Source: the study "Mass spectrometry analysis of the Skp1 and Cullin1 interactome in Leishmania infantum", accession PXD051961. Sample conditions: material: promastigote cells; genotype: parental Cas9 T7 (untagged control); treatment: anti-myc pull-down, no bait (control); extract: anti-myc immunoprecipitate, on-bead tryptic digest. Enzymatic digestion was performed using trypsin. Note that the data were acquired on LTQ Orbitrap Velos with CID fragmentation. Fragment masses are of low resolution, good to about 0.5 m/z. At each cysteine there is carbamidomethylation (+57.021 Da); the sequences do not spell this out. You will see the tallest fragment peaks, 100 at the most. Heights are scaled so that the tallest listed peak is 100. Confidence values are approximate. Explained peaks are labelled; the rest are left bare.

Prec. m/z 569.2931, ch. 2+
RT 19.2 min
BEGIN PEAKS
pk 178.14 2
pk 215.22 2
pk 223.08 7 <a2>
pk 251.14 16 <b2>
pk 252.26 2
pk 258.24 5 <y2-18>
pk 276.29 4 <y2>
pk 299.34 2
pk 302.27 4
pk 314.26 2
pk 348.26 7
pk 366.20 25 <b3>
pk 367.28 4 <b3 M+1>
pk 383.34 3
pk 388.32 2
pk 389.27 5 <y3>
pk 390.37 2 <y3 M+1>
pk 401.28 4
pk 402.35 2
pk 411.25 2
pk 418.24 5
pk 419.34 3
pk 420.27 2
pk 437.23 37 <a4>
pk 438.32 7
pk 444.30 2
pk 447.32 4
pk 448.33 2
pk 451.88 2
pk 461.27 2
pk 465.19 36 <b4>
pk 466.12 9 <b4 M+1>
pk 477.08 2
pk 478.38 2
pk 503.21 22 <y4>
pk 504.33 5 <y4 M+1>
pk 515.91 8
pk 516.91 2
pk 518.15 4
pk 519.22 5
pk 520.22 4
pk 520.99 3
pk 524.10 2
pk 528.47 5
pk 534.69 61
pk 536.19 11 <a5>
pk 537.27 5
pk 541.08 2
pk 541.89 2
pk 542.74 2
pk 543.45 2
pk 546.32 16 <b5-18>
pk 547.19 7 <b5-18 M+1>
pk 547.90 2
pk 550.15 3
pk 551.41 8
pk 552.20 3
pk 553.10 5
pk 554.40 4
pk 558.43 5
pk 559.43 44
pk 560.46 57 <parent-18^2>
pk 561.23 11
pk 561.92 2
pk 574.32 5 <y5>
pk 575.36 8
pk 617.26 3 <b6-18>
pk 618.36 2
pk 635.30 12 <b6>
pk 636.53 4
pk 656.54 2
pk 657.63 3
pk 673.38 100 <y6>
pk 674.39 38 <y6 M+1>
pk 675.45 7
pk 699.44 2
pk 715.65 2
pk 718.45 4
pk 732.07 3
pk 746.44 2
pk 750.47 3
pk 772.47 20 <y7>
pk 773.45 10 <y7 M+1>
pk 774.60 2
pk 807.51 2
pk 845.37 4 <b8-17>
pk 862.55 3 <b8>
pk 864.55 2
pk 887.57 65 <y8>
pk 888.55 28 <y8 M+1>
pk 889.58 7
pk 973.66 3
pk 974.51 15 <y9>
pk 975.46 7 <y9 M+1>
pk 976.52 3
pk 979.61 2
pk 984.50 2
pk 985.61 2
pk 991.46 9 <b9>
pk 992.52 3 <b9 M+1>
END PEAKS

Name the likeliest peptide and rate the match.
YSDVVANLEK
How sure: confident

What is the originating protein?
60S_ribosomal_protein_L13a_-_putative (LINF_150007100, A0A6L0XZU4), residues 168 to 177.

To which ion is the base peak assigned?
The peak at m/z 673.38 is y6: the last 6 residues (VANLEK), charge 1+.

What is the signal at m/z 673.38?
Identity of m/z 673.38: y6 - the last 6 residues (VANLEK), charge 1+.